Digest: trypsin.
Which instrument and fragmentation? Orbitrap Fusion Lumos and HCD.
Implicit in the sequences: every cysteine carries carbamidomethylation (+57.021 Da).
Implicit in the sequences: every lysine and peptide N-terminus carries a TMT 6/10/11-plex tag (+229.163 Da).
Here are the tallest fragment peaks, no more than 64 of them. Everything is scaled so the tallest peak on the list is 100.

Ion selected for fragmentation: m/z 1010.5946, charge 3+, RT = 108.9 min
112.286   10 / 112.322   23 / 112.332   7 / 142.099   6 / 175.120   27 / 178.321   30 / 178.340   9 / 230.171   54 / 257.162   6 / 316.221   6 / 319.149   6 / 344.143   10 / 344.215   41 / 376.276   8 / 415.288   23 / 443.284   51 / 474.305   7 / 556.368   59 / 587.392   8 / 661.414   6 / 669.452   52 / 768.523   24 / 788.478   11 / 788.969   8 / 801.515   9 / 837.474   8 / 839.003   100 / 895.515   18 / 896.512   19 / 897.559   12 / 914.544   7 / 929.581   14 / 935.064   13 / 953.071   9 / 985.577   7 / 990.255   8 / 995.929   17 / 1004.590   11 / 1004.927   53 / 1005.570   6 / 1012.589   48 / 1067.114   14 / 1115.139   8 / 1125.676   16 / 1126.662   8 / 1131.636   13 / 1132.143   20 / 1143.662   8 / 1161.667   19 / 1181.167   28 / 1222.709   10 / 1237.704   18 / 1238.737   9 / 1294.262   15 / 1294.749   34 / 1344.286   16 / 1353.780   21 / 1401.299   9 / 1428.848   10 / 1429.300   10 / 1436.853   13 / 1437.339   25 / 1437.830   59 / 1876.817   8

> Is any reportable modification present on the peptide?
Modifications to report: none.

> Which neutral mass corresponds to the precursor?
Result 3028.762 Da; calc: (m/z − 1.00728) × 3.

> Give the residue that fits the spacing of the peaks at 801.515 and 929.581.
The separation is 128.066, consistent with glutamine (Q) at residue mass 128.059.

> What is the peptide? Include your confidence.
NVLIVEDIIDTGKTMQTLLSLVR
Chance of being right: 0.99
Runners-up: none in contention

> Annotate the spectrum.
- y1, 175.120
- y4, 474.305
- y5, 587.392
- y7, 801.515
- y8, 929.581
- y10, 1161.667
- y12^2, 788.478
- y13^2, 839.003
- y14^2, 896.512
- y15^2, 953.071
- y17^2, 1067.114
- y18^2, 1131.636
- y19^2, 1181.167
- y20^2, 1237.704
- y21^2, 1294.262
- b1, 344.215
- b2, 443.284
- b3, 556.368
- b4, 669.452
- b5, 768.523
- b6, 897.559
- b7, 1012.589
- b8, 1125.676
- b10, 1353.780
- b13^2, 935.064
- b14^2, 985.577
- b16^2, 1115.139
- y2-NH3, 257.162
- y10-H2O, 1143.662
- b11-NH3, 1437.830
- a1, 316.221
- a2, 415.288
- precursor-H2O^3, 1004.590
- precursor-NH3^3, 1004.927
- whole tag, 230.171
- y18^2 13C, 1132.143

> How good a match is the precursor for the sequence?
We calculate m/z 1010.5943, so the error is +0.3 ppm.